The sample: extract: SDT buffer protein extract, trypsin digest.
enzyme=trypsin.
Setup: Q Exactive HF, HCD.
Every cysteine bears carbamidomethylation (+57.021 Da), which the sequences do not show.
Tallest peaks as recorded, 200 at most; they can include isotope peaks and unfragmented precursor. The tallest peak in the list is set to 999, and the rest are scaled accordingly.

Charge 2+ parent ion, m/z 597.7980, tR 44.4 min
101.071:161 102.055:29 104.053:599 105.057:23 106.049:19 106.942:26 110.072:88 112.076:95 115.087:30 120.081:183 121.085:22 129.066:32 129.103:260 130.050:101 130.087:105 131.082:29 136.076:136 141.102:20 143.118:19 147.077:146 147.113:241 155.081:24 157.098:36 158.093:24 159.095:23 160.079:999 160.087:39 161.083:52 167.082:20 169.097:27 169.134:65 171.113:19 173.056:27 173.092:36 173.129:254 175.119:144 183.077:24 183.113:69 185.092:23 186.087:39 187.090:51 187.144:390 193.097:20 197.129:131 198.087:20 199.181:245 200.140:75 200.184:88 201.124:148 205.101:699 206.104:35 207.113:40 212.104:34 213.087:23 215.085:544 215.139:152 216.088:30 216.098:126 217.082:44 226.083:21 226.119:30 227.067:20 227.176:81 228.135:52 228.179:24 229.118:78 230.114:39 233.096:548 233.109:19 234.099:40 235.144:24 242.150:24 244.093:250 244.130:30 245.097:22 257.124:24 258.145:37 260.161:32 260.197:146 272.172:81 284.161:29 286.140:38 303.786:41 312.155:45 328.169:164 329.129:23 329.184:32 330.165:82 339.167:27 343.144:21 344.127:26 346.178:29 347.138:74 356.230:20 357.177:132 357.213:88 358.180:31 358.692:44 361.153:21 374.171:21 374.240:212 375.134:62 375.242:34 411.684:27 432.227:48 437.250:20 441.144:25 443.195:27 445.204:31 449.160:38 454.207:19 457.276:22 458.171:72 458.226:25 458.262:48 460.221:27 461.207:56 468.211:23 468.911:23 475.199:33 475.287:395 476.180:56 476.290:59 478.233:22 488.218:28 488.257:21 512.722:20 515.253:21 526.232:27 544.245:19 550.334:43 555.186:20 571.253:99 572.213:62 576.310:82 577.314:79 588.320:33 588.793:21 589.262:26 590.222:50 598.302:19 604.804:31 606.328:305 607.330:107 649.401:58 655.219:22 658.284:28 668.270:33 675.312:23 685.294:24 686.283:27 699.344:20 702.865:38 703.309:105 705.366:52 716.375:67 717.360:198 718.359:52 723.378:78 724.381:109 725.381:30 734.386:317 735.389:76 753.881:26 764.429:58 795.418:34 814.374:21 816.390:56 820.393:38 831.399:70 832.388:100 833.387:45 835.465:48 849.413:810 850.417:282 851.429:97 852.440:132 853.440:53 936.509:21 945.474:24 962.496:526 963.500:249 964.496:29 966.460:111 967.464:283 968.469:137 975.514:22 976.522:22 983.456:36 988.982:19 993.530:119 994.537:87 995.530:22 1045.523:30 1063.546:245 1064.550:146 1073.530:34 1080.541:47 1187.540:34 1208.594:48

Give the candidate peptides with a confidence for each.
MTLDQMTNIK (prob. 99%)

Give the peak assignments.
immonium Q at 101.071, immonium M at 104.053, immonium M isotope at 105.057, y1-H2O+ at 129.103, y1-NH3+ at 130.087, y1+ at 147.113, TL-CO internal at 187.144, TL-H2O internal at 197.129, TN-H2O internal at 198.087, NI-CO internal at 200.140, LD-CO internal at 201.124, a2+ at 205.101, a2+ isotope at 206.104, b2-H2O+ at 215.085, TL internal at 215.139, b2-H2O+ isotope at 216.088, TN internal at 216.098, NI internal at 228.135, LD internal at 229.118, b2+ at 233.096, b2+ isotope at 234.099, DQ internal at 244.093, DQ internal isotope at 245.097, y2+ at 260.197, TLD-H2O internal at 312.155, b3-H2O+ at 328.169, MTN-H2O internal at 329.129, TNI internal at 329.184, TLD internal at 330.165, QMT-H2O internal at 343.144, b3+ at 346.178, MTN internal at 347.138, y3-H2O+ at 356.230, LDQ internal at 357.177, y3-NH3+ at 357.213, LDQ internal isotope at 358.180, y6-H2O++ at 358.692, QMT internal at 361.153, y3+ at 374.240, DQM internal at 375.134, y3+ isotope at 375.242, b4-H2O+ at 443.195, y4-H2O+ at 457.276, TLDQ internal at 458.226, y4-NH3+ at 458.262, MTNI internal at 460.221, b4+ at 461.207, QMTN internal at 475.199, y4+ at 475.287, DQMT internal at 476.180, y4+ isotope at 476.290, LDQM internal at 488.218, b5-H2O+ at 571.253, y5-H2O+ at 588.320, parent-H2O++ at 588.793, b5+ at 589.262, y5+ at 606.328, y5+ isotope at 607.330, y6-H2O+ at 716.375, y6-NH3+ at 717.360, y6-NH3+ isotope at 718.359, y6+ at 734.386, y6+ isotope at 735.389, y7-H2O+ at 831.399, y7-NH3+ at 832.388, y7-NH3+ isotope at 833.387, y7+ at 849.413, y7+ isotope at 850.417, y8-NH3+ at 945.474, y8+ at 962.496, y8+ isotope at 963.500, y8+ 2nd isotope at 964.496, y9+ at 1063.546, y9+ isotope at 1064.550